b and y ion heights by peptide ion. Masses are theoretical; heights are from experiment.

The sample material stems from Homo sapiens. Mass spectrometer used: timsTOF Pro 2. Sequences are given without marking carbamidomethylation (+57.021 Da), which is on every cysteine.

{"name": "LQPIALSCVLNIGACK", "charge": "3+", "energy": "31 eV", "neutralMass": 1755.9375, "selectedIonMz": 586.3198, "peak_list": [[662.329, 100, "y6"], [758.405, 70, "y14++"], [378.181, 58, "y3"], [874.482, 54, "y8"], [435.202, 47, "y4"], [1034.512, 45, "y9"], [307.143, 44, "y2"], [242.150, 39, "b2"], [548.286, 38, "y5"], [982.539, 38, "b9"], [1121.544, 32, "y10"], [775.413, 31, "y7"], [523.324, 30, "b5"], [883.471, 26, "b8"], [1234.628, 20, "y11"], [636.408, 16, "b6"], [1305.665, 11, "y12"]]}

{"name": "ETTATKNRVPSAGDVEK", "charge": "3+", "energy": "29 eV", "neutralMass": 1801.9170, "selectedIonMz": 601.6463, "peak_list": [[332.145, 100, "b3"], [401.701, 93, "y8++"], [736.397, 48, "y14++"], [403.182, 48, "b4"], [586.307, 46, "y11++"], [650.354, 46, "y12++"], [628.833, 42, "b12++"], [786.921, 40, "y15++"], [451.738, 40, "b8++"], [375.224, 38, "y3"], [837.444, 38, "y16++"], [547.272, 25, "y5"], [828.913, 19, "b16++"], [501.272, 18, "b9++"], [802.394, 17, "y8"], [714.857, 7, "b14++"], [700.878, 4, "y13++"]]}

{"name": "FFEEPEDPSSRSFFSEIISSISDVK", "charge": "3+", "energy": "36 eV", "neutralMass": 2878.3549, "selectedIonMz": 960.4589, "peak_list": [[553.229, 100, "b4"], [851.873, 86, "b14++"], [361.208, 58, "y3"], [848.472, 58, "y8"], [589.319, 55, "y11++"], [993.513, 55, "y18++"], [448.240, 52, "y4"], [1016.452, 51, "b17++"], [1177.631, 49, "y11"], [295.144, 48, "b2"], [1216.568, 46, "b21++"], [961.556, 45, "y9"], [1228.595, 44, "y22++"], [662.853, 44, "y12++"], [1051.026, 44, "y19++"], [1164.074, 44, "y21++"], [959.910, 40, "b16++"], [424.187, 39, "b3"], [561.324, 39, "y5"], [704.804, 38, "b12++"], [894.352, 36, "b7"], [1090.599, 35, "y10"], [736.388, 30, "y13++"], [1555.670, 23, "b13"], [895.389, 20, "b15++"], [735.388, 19, "y7"], [1072.994, 19, "b18++"], [1293.116, 13, "y23++"]]}

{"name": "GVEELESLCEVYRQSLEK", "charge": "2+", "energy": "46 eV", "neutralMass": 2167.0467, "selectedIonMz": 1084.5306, "peak_list": [[657.309, 100, "b6"], [389.239, 73, "y3"], [1022.563, 61, "y8"], [744.341, 58, "b7"], [528.266, 47, "b5"], [1311.636, 39, "y10"]]}

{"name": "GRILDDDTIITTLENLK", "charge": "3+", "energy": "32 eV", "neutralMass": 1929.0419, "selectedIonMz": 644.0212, "peak_list": [[931.546, 100, "y8"], [443.717, 67, "b8++"], [714.391, 66, "b13++"], [503.282, 52, "y4"], [717.414, 48, "y6"], [616.366, 48, "y5"], [785.379, 48, "b7"], [374.240, 46, "y3"], [999.511, 41, "b9"], [670.352, 40, "b6"], [500.259, 38, "b9++"], [886.427, 38, "b8"], [1112.595, 35, "b10"], [522.819, 25, "y9++"], [818.462, 20, "y7"]]}